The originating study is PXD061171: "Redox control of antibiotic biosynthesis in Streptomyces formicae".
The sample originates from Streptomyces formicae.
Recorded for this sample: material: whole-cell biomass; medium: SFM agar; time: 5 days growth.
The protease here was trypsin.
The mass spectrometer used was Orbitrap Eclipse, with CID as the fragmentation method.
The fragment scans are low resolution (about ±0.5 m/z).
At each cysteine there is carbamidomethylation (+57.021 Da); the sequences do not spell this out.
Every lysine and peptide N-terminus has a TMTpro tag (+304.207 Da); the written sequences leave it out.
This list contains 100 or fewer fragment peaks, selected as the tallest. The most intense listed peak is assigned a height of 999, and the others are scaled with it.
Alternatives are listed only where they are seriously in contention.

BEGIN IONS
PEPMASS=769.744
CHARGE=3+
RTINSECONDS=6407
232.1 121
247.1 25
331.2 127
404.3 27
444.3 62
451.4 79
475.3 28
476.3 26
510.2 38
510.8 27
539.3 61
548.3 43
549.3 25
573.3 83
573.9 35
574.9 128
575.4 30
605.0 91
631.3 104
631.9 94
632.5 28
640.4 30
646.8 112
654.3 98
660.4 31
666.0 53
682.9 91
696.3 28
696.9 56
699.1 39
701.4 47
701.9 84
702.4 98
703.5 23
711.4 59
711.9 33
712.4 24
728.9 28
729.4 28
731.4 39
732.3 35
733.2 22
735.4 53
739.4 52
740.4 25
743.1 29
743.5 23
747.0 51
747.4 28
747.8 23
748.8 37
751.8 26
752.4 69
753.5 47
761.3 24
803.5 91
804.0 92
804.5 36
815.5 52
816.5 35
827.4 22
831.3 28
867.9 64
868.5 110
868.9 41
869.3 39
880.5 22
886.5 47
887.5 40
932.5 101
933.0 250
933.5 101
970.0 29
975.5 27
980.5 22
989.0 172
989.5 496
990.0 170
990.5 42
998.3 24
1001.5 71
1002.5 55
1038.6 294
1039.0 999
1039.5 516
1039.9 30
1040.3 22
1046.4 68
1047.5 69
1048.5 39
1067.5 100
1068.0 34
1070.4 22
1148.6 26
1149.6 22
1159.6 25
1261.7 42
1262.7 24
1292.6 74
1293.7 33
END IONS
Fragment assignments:
232.1 → y2 +GR
331.2 → y3 +V
444.3 → y4 +L
573.3 → y5 +E
702.4 → y6 +E
886.5 → y8 +AL
1046.4 → y9 +C
1159.6 → y10 +L
404.3 → b1 +V
475.3 → b2 +A
1148.6 → b9
574.9 → b9(2+)
1261.7 → b10 +L
631.3 → b10(2+)
803.5 → b13(2+) +CAL
867.9 → b14(2+) +E
932.5 → b15(2+) +E
989.0 → b16(2+) +L
1039.0 → b17(2+) +V
1067.5 → b18(2+) +G
1001.5 → b8-H2O
703.5 → y6 13C
1002.5 → b8-H2O 13C
1149.6 → b9 13C
1262.7 → b10 13C
Putative peptide: VAGSLTDAELCALEELVGR - 90%
PTMs: only the fixed ones; Elemental formula: C92[13C]7H168N24[15N]2O34S; Calculated monoisotopic mass: 2306.2113 Da; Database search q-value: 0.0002; Protein's organism: Streptomyces formicae; Order not fixed by the main ion series: G3-E9, A12-L13